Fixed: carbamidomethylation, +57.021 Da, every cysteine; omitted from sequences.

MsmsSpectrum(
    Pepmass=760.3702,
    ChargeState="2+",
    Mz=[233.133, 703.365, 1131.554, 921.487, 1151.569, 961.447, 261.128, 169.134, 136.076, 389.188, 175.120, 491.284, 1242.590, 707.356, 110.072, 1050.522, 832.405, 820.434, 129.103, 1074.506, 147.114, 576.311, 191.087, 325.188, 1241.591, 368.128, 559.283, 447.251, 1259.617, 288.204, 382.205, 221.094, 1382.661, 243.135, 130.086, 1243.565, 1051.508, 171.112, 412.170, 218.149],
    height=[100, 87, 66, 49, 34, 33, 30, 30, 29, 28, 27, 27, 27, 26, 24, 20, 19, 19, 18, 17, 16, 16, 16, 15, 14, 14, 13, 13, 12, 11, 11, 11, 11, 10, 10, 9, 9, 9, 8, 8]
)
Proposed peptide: M[+15.9949]IQGLEEPDSGSIK
How sure: firm, 99%
Elemental formula: C63H106N16O25S; Monoisotopic mass: 1518.7236 Da; Share of listed intensity explained: 55%; Protein: Energy-dependent translational throttle protein EttA (ettA, A0ABY3Z888); Protein positions: 366-379; Taxon: Streptomyces rimosus; Neutral mass: 1518.726 Da
Interpreted peaks:
| m/z | ion |
|---|---|
| 129.103 | y(1)-H2O |
| 130.086 | y(1)-NH3 |
| 147.114 | y(1) |
| 171.112 | GL internal |
| 233.133 | a(2) |
| 243.135 | LE internal |
| 261.128 | b(2) |
| 325.188 | b(3)-CH4SO |
| 389.188 | b(3) |
| 491.284 | y(5) |
| 703.365 | y(7) |
| 832.405 | y(8) |
| 961.447 | y(9) |
| 1131.554 | y(11) |
| 1241.591 | y(12)-H2O |
| 1242.590 | y(12)-NH3 |
| 1259.617 | y(12) |

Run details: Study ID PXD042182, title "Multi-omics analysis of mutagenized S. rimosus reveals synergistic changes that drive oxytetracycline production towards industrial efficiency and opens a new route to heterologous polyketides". The sample originates from Streptomyces rimosus subsp. rimosus. Sample details: material: cells. The peptides result from digestion with trypsin. The data come from Q Exactive HF. These are deconvoluted peaks, so an ion of higher charge, the precursor included, can appear at its 1+ m/z.